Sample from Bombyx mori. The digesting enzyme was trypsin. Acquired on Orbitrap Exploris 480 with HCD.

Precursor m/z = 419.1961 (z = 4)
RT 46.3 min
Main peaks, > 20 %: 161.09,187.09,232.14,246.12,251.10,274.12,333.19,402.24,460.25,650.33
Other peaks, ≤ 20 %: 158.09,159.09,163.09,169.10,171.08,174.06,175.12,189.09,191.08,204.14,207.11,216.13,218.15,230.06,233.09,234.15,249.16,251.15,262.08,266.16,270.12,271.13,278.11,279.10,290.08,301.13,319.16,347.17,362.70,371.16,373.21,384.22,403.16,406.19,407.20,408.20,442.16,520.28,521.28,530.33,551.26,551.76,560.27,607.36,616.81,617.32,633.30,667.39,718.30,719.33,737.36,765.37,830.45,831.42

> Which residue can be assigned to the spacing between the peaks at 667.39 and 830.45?
gap=163.06; residue=tyrosine (Y); residue mass=163.06

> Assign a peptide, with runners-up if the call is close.
YDYLC(cam)EYHKPASK, 99%

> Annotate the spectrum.
216.13 y2-H2O | 234.15 y2 | 251.10 a2 | 279.10 b2 | 384.22 y4-H2O | 402.24 y4 | 403.16 internal LC(cam)E | 442.16 b3 | 530.33 y5 | 551.26 y9-H2O++ | 551.76 y9-NH3++ | 560.27 y9++ | 616.81 y10++ | 667.39 y6 | 830.45 y7